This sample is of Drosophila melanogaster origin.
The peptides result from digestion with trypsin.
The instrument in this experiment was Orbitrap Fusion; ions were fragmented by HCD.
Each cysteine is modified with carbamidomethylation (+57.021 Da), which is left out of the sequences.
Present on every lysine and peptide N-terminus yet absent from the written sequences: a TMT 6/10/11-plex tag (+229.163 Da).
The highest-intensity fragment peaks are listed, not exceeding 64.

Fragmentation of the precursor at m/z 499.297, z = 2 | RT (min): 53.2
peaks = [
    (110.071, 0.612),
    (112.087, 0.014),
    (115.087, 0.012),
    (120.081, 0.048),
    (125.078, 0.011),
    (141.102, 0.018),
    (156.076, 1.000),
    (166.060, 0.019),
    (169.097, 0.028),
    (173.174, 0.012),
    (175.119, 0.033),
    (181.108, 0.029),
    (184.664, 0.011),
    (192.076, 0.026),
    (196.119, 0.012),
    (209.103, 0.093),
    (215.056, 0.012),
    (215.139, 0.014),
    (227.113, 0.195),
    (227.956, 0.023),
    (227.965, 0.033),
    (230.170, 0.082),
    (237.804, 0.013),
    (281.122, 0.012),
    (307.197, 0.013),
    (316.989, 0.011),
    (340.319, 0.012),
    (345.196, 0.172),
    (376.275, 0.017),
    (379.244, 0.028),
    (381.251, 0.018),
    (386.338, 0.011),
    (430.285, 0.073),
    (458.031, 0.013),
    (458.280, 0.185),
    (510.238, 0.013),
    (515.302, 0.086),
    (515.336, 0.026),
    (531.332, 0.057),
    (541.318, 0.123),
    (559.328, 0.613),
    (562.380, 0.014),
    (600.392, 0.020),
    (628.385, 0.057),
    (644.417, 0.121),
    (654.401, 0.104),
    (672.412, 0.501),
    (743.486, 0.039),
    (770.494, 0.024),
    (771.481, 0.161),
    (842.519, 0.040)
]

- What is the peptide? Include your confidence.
  DITLVAH - very strong

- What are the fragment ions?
  110.07,immonium H
156.08,y_1
209.10,y_2-H2O
215.14,internal IT
227.11,y_2
230.17,cleaved tag
345.20,b_1
430.29,a_2
458.28,b_2
531.33,a_3
541.32,b_3-H2O
559.33,b_3
644.42,a_4
654.40,b_4-H2O
672.41,b_4
743.49,a_5
771.48,b_5
842.52,b_6

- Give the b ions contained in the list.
  b1, b2, b3, b4, b5 and b6.

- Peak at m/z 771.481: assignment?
  The peak at m/z 771.481 is assigned to b_5, which represents the first 5 residues (DITLV), charge 1+.

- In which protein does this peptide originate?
  Pyruvate dehydrogenase E1 component subunit beta, mitochondrial (Pdhb, Q7K5K3), residues 232 to 238.